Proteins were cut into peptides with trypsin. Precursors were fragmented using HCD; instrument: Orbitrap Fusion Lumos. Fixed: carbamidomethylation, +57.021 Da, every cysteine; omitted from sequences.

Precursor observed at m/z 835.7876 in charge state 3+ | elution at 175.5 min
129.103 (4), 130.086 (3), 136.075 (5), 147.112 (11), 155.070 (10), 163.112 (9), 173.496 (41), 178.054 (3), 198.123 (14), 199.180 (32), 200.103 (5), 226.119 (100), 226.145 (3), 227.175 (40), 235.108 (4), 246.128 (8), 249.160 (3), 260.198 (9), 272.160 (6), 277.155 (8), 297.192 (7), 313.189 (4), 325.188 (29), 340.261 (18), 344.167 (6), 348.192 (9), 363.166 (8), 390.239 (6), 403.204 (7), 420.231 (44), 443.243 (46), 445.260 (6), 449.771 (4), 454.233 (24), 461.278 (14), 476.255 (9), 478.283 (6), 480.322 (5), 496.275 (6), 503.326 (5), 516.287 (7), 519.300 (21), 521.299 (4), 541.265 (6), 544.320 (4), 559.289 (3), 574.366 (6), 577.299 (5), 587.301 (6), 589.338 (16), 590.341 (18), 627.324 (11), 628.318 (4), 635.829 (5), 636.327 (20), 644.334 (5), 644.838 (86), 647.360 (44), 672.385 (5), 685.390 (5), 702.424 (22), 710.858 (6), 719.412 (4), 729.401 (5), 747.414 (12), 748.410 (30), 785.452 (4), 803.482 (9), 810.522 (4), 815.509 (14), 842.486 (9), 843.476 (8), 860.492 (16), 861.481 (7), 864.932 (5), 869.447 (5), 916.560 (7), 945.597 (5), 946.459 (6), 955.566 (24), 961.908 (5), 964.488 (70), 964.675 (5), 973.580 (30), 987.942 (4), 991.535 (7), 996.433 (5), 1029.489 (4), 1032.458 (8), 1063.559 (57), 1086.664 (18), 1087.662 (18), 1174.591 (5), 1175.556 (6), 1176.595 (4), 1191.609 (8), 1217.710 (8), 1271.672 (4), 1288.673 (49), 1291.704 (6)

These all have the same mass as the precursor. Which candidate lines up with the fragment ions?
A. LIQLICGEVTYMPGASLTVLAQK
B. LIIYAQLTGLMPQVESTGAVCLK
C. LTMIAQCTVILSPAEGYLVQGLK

LIIYAQLTGLMPQVESTGAVCLK, candidate B. The matched b and y ions number 2 for A, 22 for B and 2 for C.

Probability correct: 0.99
Marked peaks:
ion	m/z
y(1)-H2O	129.103
y(1)-NH3	130.086
Y immonium	136.075
y(1)	147.112
int(PQ-CO)	198.123
a(2)	199.180
int(AQ)	200.103
int(PQ)	226.119
b(2)	227.175
int(YA)	235.108
int(IY-CO)	249.160
y(2)	260.198
int(LTG)	272.160
int(IY)	277.155
int(AQL)	313.189
int(PQV)	325.188
b(3)	340.261
int(IYA)	348.192
int(YAQ)	363.166
int(IIY)	390.239
y(3)-NH3	403.204
y(3)	420.231
int(PQVE)	454.233
int(IIYA)	461.278
int(IYAQ)	476.255
b(4)	503.326
y(4)	519.300
int(PQVES)	541.265
b(5)	574.366
y(11)-H2O(2+)	587.301
y(5)	590.341
y(12)-H2O(2+)	635.829
y(12)-NH3(2+)	636.327
y(12)(2+)	644.838
y(6)	647.360
b(6)-NH3	685.390
b(6)	702.424
y(7)	748.410
b(7)	815.509
b(8)	916.560
b(9)-H2O	955.566
y(9)	964.488
b(9)	973.580
y(10)	1063.559
b(10)	1086.664
b(10)+i	1087.662
y(11)-NH3	1174.591
y(11)	1191.609
b(11)	1217.710
y(12)	1288.673